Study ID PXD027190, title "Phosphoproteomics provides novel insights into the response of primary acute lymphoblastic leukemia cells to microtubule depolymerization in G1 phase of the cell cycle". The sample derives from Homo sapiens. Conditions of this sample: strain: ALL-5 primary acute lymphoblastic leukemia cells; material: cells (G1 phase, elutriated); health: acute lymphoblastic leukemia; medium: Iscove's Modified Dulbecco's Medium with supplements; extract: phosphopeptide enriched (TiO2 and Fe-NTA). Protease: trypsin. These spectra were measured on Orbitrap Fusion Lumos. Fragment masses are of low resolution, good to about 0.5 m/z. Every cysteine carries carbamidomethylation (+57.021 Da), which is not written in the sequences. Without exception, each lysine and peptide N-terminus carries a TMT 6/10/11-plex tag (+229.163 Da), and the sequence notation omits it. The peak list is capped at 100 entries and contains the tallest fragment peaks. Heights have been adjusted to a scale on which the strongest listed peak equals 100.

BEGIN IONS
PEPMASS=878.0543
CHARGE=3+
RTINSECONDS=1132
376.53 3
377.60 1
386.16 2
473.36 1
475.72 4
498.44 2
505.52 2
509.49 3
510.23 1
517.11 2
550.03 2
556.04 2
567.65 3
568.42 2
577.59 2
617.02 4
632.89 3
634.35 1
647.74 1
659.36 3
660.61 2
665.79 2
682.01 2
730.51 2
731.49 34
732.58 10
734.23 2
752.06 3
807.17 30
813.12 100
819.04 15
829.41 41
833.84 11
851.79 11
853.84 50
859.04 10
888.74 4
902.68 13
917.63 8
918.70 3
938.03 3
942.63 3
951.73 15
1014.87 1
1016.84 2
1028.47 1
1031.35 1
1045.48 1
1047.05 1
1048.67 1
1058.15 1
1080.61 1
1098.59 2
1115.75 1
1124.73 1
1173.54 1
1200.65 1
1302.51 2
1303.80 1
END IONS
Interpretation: RGHTAS[Phospho]ES[Phospho]DEQQWPEEK
Estimated probability: 65%
Runners-up: RGHT[Phospho]ASES[Phospho]DEQQWPEEK [30%]
The doubt is over which residue is modified.
From protein: Sister chromatid cohesion protein PDS5 homolog B (PDS5B, Q9NTI5)
Protein positions: 1252-1268
Taxon: Homo sapiens
Interpreted peaks for the leading candidate:
* 376.53 = y1+
* 475.72 = b7-H3PO4++
* 617.02 = b9-H3PO4++
* 730.51 = b10++
* 731.49 = y4+
* 732.58 = y4+ M+1
* 902.68 = b13-H3PO4++
* 917.63 = y5+
* 918.70 = y5+ M+1
* 942.63 = b13-H2O++
* 951.73 = b13++